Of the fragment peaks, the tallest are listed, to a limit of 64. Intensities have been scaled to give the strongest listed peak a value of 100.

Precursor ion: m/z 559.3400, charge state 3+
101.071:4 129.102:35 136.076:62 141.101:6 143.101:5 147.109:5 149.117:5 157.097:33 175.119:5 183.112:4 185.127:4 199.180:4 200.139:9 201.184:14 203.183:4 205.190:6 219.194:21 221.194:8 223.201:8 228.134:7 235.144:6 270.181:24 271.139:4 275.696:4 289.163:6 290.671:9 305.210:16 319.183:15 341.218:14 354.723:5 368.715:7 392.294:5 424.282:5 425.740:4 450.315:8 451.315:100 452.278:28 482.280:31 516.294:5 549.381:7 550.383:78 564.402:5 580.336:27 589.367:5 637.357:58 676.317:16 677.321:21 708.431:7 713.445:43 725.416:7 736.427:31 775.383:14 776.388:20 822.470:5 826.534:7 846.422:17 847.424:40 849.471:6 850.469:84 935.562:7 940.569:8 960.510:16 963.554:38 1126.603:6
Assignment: (+304.21)-FQGVNLYVK(+304.21) (prob. 99%)
Modified residues: an iTRAQ 8-plex tag on the N-terminus and an iTRAQ 8-plex tag on K9; Formula: C65[13C]14H126N18[15N]2O19; Monoisotopic mass: 1674.9919 Da; Share of listed intensity explained: 63%; Bonds covered: 8 of 8; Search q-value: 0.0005; Organism: Phaeodactylum tricornutum; Stretches of unproven order: none
Peaks accounted for: y1 451.315; y2 550.383; y2^2+ 275.696; y3 713.445; y4 826.534; y5 940.569; b1 452.278; b2 580.336; b3 637.357; b4 736.427; b5 850.469; b6 963.554; b7 1126.603; a1 424.282; a4 708.431; a5 822.470; a6 935.562; int GV-28 129.102; int GV 157.097; int NL-28 200.139; int NL 228.134; int GVN 271.139; Imm-Q 101.071; Imm-Y 136.076; cleaved tag 305.210

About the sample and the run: Sample origin: Phaeodactylum tricornutum. The sample: material: cells. Peptides were generated by digestion with trypsin. Acquired on LTQ Orbitrap Velos.